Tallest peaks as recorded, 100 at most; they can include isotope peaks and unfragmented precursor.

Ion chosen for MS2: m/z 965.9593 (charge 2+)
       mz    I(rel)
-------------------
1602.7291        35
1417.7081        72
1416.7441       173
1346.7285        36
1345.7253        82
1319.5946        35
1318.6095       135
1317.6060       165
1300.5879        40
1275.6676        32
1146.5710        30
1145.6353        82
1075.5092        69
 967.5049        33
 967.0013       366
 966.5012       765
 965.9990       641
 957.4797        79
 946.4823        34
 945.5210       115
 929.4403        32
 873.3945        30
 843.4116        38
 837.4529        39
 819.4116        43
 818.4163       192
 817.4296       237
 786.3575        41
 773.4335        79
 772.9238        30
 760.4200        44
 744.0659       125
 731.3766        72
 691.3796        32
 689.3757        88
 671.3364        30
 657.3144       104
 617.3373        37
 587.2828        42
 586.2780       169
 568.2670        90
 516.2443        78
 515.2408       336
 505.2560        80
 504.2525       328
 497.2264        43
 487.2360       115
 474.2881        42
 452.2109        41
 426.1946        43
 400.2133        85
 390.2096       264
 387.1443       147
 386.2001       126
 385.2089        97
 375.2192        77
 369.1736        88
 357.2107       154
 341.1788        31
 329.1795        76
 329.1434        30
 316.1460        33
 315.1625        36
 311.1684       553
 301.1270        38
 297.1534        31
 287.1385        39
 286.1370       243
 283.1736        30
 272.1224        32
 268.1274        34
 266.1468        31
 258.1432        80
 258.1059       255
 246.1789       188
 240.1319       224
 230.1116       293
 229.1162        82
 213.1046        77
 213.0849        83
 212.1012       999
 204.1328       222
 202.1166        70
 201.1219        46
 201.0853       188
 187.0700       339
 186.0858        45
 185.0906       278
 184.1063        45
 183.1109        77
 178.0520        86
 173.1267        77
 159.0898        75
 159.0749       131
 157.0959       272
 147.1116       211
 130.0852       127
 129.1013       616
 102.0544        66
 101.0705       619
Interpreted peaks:
a_1 101.0705
imm E 102.0544
y_1-18 129.1013
y_1-17 130.0852
y_1 147.1116
int(VG) 157.0959
int(GE-28) 159.0749
imm W 159.0898
int(TV-28) 173.1267
int(TV-18) 183.1109
int(NA) 186.0858
int(GE) 187.0700
int(AE) 201.0853
int(TV) 201.1219
a_2 202.1166
y_2 204.1328
b_2-18 212.1012
b_2-18 isotope 213.1046
int(EV) 229.1162
b_2 230.1116
int(TVG-18) 240.1319
int(EQ) 258.1059
int(TVG) 258.1432
int(VGE-18) 268.1274
int(VGE) 286.1370
int(VGE) isotope 287.1385
int(SNI-18) 297.1534
int(NW) 301.1270
b_3-18 311.1684
int(SNI) 315.1625
int(AEQ) 329.1434
b_3 329.1795
b_4 386.2001
y_3 390.2096
b_5-18 497.2264
y_4 504.2525
y_4 isotope 505.2560
b_5 515.2408
b_5 isotope 516.2443
y_5 617.3373
b_7 671.3364
y_6 731.3766
y_7 818.4163
y_8-17 929.4403
y_9 1075.5092
y_12-17 1300.5879
y_12 1317.6060
y_12 isotope 1318.6095
y_15 1602.7291
Putative peptide: (+57.02)-ATVGEVGNAEQSNINWGK - 75%

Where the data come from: The sample was prepared from Streptomyces coelicolor A3(2). Conditions of this sample: strain: A3(2); material: 70S ribosome fraction; genotype: wblC deletion mutant; treatment: tetracycline; dose: 0.25 µg/ml; time: 2 h. Proteolysis was carried out with trypsin. Run on Q Exactive, fragmented with HCD.